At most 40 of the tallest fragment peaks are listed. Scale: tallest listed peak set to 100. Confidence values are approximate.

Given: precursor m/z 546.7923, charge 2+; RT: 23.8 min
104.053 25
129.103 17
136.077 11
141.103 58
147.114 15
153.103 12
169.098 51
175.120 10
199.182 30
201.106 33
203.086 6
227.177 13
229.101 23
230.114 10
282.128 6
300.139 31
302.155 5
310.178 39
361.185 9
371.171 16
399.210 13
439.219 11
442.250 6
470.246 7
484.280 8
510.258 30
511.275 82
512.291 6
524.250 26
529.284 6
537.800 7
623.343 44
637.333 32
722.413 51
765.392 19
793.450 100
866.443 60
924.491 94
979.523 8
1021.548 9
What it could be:
1) APMAVIAEYK (highly likely)
Modified residues: none
Molecular formula: C50H81N11O14S
Error: +1.4 ppm
Bonds covered: 9 of 9
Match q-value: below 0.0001
Neutral mass: 1091.570 Da
Labelled peaks:
- 104.053: imm. M
- 129.103: y1-H2O
- 136.077: imm. Y
- 141.103: a2
- 147.114: y1
- 169.098: b2
- 201.106: int PM-CO
- 203.086: int MA
- 229.101: int PM
- 282.128: b3-H2O
- 300.139: b3
- 302.155: int MAV
- 310.178: y2
- 399.210: int PMAV
- 439.219: y3
- 442.250: a5
- 470.246: b5
- 510.258: y4
- 511.275: y9(2+)
- 512.291: int PMAVI
- 623.343: y5
- 722.413: y6
- 793.450: y7
- 924.491: y8
- 1021.548: y9
Another precursor seems to contribute: LLTQLYGER, 2+, precursor 546.81. Ions: y1 175.120, b2 227.177, y3 361.185, y4 524.250, y5 637.333, y6 765.392, y7 866.443, y8 979.523

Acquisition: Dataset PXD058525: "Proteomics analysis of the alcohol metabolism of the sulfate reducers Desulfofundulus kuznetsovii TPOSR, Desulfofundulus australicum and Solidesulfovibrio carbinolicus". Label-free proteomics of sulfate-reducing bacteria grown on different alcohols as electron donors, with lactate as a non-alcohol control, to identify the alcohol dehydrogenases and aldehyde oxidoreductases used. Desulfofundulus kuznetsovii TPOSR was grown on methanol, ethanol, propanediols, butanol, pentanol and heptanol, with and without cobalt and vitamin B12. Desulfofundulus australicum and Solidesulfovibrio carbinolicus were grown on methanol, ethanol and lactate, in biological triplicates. Recorded for this sample: material: cells; genotype: wild type; treatment: electron donor: ethanol; dose: 20 mM; medium: sulfate basal medium with cobalt and vitamin B12; time: mid-exponential phase. Proteolytic enzyme: trypsin. Acquisition details: instrument Orbitrap Exploris 480, fragmentation HCD.